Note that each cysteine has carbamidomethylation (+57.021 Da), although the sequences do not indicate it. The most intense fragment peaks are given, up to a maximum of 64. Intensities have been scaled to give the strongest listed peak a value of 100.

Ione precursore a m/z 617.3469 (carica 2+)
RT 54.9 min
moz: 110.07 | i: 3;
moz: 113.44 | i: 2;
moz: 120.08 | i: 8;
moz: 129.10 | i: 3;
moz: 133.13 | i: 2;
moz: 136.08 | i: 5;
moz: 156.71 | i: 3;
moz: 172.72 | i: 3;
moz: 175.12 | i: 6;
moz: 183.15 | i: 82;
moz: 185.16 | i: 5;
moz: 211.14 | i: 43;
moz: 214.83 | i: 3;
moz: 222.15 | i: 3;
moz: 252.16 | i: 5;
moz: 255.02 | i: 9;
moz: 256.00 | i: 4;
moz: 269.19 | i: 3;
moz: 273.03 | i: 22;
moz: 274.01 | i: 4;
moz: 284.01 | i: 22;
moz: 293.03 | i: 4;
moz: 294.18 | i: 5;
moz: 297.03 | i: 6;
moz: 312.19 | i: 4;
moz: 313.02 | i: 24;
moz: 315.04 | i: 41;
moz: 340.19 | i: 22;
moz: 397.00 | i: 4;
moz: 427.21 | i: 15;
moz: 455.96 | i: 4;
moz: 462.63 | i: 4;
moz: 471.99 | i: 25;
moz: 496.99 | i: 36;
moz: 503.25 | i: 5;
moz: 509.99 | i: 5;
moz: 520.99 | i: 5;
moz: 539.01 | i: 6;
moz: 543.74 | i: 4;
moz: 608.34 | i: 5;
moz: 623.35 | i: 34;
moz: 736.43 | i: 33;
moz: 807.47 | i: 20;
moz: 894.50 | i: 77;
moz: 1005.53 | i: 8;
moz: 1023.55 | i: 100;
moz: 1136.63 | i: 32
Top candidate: PLESALSFTIR
Certainty: almost certain
Elemental formula: C56H92N14O17
Protein match: Patatin-like phospholipase domain-containing protein 2 (PNPLA2, Q96AD5)
Residues: 341-351
Protein's organism: Homo sapiens
Observed mass: 1232.679 Da
Order not fixed by the main ion series: S7-I10
Peak annotations: y1 (175.12); y5 (623.35); y6 (736.43); y7 (807.47); y8 (894.50); y9 (1023.55); y10 (1136.63); b2 (211.14); b3 (340.19); b4 (427.21); y9-H2O (1005.53); a2 (183.15); a3 (312.19); parent-H2O^2 (608.34); F immonium (120.08)

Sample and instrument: This one is from Homo sapiens. Spectra were acquired by HCD fragmentation.